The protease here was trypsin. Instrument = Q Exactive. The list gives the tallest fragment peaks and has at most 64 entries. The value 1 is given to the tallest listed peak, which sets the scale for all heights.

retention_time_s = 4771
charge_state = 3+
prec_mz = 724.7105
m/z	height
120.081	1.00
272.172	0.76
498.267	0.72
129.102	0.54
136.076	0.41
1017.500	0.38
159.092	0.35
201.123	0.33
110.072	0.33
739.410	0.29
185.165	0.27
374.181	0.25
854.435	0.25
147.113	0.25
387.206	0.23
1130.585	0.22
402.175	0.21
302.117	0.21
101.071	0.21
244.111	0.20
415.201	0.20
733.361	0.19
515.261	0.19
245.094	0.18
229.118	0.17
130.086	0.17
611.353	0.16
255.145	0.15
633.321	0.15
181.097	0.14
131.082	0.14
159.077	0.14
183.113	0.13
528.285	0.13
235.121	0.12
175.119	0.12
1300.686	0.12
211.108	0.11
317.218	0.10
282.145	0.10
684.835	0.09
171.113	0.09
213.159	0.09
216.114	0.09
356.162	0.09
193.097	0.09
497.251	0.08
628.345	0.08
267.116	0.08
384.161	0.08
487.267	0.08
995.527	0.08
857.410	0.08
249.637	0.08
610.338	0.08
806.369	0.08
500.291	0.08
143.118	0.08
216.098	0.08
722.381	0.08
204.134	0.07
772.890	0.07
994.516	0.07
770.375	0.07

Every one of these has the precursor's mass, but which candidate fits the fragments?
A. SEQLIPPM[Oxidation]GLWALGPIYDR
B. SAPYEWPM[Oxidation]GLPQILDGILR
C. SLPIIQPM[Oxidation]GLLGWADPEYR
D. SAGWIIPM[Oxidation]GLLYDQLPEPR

The answer is D. Compare the matched b and y ions: 1 for A, 2 for B, 2 for C and 16 for D.

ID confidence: confident
Matched peaks: imm Q at 101.071 | a2 at 131.082 | imm Y at 136.076 | internal-GL-CO at 143.118 | b2 at 159.077 | imm W at 159.092 | internal-GL at 171.113 | y1 at 175.119 | b3 at 216.098 | internal-PM[Oxidation] at 245.094 | y4++ at 249.637 | y2-NH3 at 255.145 | y2 at 272.172 | internal-PM[Oxidation]G at 302.117 | a4 at 374.181 | b4 at 402.175 | internal-IPM[Oxidation]G at 415.201 | a5 at 487.267 | b5-H2O at 497.251 | y4 at 498.267 | b5 at 515.261 | internal-PM[Oxidation]GLL at 528.285 | b6-H2O at 610.338 | y5 at 611.353 | b6 at 628.345 | y6-NH3 at 722.381 | y6 at 739.410 | y13++ at 772.890 | y7 at 854.435 | y8 at 1017.500 | y9 at 1130.585 | y11 at 1300.686